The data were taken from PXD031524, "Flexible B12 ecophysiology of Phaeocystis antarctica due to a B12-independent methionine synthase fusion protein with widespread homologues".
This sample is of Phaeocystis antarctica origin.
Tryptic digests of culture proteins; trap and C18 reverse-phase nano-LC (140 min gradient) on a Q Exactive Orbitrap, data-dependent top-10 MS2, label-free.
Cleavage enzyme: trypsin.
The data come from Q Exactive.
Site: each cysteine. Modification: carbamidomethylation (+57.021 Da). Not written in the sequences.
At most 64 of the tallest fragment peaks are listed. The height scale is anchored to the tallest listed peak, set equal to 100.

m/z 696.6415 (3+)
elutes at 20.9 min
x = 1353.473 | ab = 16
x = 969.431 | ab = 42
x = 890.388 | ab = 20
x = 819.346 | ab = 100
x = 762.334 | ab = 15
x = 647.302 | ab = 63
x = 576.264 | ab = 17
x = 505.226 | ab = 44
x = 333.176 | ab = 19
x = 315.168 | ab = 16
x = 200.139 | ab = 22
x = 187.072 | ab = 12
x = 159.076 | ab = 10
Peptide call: AKPADGEGGGEASAAGDAAGDEGK [strong]
Chemical formula: C82H130N26O38 | Monoisotopic mass: 2086.9039 Da | Error: -0.6 ppm | Intensity explained: 96% | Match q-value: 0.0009 | Observed mass: 2086.903 Da
Fragment annotation:
819.35,y9
647.30,y7
505.23,y5
969.43,b11
200.14,b2
890.39,y10
333.18,y3
576.26,y6
315.17,y3-H2O
762.33,y8
187.07,int(AD)
159.08,int(AS)